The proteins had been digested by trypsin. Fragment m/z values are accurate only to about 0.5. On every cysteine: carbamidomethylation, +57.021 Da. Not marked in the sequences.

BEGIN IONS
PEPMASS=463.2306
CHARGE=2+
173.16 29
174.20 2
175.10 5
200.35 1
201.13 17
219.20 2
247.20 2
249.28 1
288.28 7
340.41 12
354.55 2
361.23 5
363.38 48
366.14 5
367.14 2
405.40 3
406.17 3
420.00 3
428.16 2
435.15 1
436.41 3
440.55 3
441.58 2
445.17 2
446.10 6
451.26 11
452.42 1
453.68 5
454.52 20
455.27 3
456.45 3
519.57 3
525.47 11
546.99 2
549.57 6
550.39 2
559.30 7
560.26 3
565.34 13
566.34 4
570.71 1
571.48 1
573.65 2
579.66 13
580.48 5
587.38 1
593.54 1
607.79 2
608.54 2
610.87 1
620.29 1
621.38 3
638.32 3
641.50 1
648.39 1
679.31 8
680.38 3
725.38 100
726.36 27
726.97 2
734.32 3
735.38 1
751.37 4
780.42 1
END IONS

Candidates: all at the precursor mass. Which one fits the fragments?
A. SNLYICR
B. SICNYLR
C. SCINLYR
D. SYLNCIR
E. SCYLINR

Pick B, SICNYLR. In terms of matched b and y ions, the counts are 4 for A, 11 for B, 6 for C, 5 for D and 3 for E.

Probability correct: 0.99
Identified fragments: 725.38 y5, 363.38 y5++, 173.16 a2, 726.36 y5 13C, 454.52 parent-H2O++, 201.13 b2, 565.34 y4, 451.26 y3, 288.28 y2, 361.23 b3, 175.10 y1, 751.37 b6, 566.34 y4 13C, 638.32 b5, 734.32 b6-NH3, 452.42 y3 13C, 735.38 b6-NH3 13C